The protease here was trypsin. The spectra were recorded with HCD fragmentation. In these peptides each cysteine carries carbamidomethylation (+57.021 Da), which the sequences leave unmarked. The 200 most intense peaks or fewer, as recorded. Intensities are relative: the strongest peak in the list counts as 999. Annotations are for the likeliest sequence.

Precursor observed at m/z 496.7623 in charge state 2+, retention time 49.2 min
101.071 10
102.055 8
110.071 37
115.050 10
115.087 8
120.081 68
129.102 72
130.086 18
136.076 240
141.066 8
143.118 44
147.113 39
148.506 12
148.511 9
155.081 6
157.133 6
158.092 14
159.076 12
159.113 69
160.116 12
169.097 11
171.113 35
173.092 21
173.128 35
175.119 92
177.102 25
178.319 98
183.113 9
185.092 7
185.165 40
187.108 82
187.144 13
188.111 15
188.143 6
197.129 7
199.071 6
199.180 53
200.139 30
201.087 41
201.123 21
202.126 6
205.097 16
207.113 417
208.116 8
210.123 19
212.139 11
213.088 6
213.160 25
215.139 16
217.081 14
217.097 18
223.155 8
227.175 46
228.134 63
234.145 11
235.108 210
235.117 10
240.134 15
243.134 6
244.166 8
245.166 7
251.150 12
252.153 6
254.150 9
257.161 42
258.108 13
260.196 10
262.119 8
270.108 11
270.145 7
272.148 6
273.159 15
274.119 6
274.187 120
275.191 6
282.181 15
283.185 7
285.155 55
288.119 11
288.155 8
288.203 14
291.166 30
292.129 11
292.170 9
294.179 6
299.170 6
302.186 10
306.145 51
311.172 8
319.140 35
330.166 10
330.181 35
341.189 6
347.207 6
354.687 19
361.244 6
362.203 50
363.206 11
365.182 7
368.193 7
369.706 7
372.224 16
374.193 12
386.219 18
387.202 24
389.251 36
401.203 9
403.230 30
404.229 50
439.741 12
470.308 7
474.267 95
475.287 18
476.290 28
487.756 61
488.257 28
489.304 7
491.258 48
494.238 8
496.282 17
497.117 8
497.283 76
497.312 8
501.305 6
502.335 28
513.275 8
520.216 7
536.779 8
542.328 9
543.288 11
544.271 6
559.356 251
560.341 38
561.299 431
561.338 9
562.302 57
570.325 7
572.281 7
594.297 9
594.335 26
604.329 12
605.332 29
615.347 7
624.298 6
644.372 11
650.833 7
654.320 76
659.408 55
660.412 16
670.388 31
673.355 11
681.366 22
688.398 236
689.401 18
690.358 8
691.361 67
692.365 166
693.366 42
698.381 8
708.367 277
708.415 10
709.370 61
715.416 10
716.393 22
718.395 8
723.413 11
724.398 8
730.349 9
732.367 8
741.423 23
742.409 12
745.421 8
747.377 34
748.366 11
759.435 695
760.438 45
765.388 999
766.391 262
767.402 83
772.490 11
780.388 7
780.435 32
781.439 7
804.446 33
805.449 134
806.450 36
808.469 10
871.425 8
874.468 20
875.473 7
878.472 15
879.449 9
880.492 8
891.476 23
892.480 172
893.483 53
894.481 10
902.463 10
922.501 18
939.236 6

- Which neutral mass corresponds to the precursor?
  Neutral mass = 2 × (m/z − 1.00728) = 991.510 Da.

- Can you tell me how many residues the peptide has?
  A total of 10 residues.

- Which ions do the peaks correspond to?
  765.388 is y7, 561.299 is y5, 708.367 is y6, 766.391 is y7 isotope, 274.187 is y2, 474.267 is y4, 175.119 is y1, 120.081 is Imm-F, 228.134 is b3, 487.756 is prec-H2O++, 709.370 is y6 isotope, 562.302 is y5 isotope, 285.155 is b4, 306.145 is internal FSA, 257.161 is y2-NH3, 747.377 is y7-H2O, 200.139 is a3, 403.230 is y3, 488.257 is prec-H2O++ isotope, 354.687 is y6++, 210.123 is b3-H2O, 878.472 is y8, 158.092 is y1-NH3, 374.193 is y7-H2O++, 439.741 is y8++, 748.366 is y7-NH3, 288.119 is internal SAE, 270.108 is internal SAE-H2O, 292.129 is internal GFS, 543.288 is y5-H2O, 115.050 is b2, 690.358 is y6-H2O, 102.055 is Imm-E, 572.281 is b7-H2O, 544.271 is y5-NH3, 275.191 is y2 isotope, 274.119 is internal GFS-H2O, 272.148 is y5-H2O++

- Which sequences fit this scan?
  GGIGFSAEVR
Confidence in the match: high, 99%
Further peaks fit a co-eluting peptide: VSLSEIAGSK, charge 2, m/z 495.78; its peaks: 147.113 is y1, 187.108 is b2, 234.145 is y2, 291.166 is y3, 362.203 is y4, 475.287 is y5, 604.329 is y6, 691.361 is y7, 804.446 is y8, 891.476 is y9